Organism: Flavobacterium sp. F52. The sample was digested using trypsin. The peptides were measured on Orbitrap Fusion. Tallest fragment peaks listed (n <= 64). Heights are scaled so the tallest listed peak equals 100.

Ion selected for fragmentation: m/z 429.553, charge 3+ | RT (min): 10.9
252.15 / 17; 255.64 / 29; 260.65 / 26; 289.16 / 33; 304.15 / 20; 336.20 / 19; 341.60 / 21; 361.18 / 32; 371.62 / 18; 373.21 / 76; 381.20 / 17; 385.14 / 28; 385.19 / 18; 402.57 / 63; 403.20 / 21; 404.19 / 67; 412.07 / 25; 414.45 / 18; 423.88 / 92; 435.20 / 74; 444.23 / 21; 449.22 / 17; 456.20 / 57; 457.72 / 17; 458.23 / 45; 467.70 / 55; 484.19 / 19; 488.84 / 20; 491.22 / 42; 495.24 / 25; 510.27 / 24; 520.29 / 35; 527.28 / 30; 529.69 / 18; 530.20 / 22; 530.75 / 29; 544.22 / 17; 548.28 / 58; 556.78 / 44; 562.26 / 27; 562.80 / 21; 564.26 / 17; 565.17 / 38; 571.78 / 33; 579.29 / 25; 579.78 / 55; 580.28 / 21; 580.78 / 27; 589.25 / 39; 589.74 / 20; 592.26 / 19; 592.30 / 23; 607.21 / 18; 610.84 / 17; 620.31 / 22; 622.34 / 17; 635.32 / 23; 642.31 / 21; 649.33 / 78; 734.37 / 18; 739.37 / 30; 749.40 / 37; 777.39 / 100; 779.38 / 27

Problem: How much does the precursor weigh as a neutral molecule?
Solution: Taking the proton mass 1.00728 off the m/z and then multiplying by 3 gives 1285.637 Da.

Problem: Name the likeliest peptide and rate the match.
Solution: YRDITQHPEK
Assignment confidence: near certain, 98%

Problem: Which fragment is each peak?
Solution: 255.64 y4^2, 373.21 y3, 423.88 precursor-17^3, 435.20 b3, 449.22 b7-17^2, 457.72 b7^2, 510.27 y4, 520.29 a4, 548.28 b4, 562.26 b9-17^2, 620.31 y5-18, 649.33 b5, 739.37 y6, 777.39 b6

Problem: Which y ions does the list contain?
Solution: y3, y4 and y6.

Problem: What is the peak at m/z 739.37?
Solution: The ion y6 accounts for m/z 739.37: the last 6 residues (TQHPEK), charge 1+.